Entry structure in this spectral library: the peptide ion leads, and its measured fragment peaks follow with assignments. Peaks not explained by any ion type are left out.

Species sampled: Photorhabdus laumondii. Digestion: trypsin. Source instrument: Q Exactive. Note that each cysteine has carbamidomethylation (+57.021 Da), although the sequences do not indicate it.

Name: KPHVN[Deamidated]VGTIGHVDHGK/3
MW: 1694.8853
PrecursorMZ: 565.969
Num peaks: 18
129.103 100 y1-18
130.087 44 y1-17
147.113 57 y1
204.134 12 y2
226.155 22 b2
341.194 20 y3
346.678 10 y6^2
375.187 11 y7^2
456.221 9 y4
490.921 17 y14^3
523.271 15 y15^3
555.291 11 y5
559.962 14 p-18^3
560.301 22 y11^2
735.876 16 y14^2
749.368 27 y7
784.405 14 y15^2
834.448 9 b8
Confidence in the match: 95%

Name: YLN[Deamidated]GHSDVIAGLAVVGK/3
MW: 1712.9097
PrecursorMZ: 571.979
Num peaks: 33
129.103 11 y1-18
130.087 4 y1-17
136.076 100 Y immonium
143.118 7 GL-28 internal
147.113 8 y1
171.113 5 GL internal
186.123 6 y2-18
204.135 32 y2
242.150 16 IAG internal
249.160 50 a2
277.155 12 b2
282.120 5 GHS internal
303.203 33 y3
310.115 6 N[Deamidated]GH internal
313.188 7 AGLA internal
341.219 11 VIAG internal
384.262 4 y4-18
397.146 4 N[Deamidated]GHS internal
402.271 13 y4
473.309 21 y5
586.393 6 y6
643.415 34 y7
710.384 5 y15-18^2
710.886 6 y15-18^2 13C
714.452 40 y8
719.389 19 y15^2
775.930 8 y16^2
788.322 13 b7
827.536 9 y9
859.395 9 a8
869.377 5 b8-18
887.390 40 b8
1000.473 8 b9
Confidence in the match: 90%